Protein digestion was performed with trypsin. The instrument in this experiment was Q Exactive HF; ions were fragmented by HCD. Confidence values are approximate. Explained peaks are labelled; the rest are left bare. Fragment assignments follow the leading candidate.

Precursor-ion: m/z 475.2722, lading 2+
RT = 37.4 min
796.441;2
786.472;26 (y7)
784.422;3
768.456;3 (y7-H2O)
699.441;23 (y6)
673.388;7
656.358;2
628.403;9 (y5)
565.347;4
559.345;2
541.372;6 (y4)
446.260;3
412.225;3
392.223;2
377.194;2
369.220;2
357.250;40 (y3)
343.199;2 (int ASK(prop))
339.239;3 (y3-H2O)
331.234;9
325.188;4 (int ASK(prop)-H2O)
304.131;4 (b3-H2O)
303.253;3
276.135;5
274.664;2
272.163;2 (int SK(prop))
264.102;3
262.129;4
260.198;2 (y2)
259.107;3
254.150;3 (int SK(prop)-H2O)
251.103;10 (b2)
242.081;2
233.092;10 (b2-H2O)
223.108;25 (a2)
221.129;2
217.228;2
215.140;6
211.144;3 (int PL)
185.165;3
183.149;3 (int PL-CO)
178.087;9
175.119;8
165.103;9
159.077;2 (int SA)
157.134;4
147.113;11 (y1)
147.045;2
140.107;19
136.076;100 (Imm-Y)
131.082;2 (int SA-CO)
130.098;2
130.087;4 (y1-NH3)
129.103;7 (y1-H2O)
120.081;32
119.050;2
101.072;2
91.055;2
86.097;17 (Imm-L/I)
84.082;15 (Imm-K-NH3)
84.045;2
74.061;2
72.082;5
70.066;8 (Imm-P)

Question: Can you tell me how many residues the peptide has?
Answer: Residue count: 8.

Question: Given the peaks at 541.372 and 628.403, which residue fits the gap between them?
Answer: The separation is 87.031, consistent with serine (S) at residue mass 87.032.

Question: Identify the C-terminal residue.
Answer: Lysine, i.e. K.

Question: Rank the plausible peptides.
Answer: YSASK(prop)PLK (90%)

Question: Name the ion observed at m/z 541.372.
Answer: Assignment for m/z 541.372: y4, i.e. the last 4 residues (KPLK), charge 1+.

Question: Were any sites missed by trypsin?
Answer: Zero.

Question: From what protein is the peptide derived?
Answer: Adenosylhomocysteinase (AHCY, P23526), residues 39 to 46.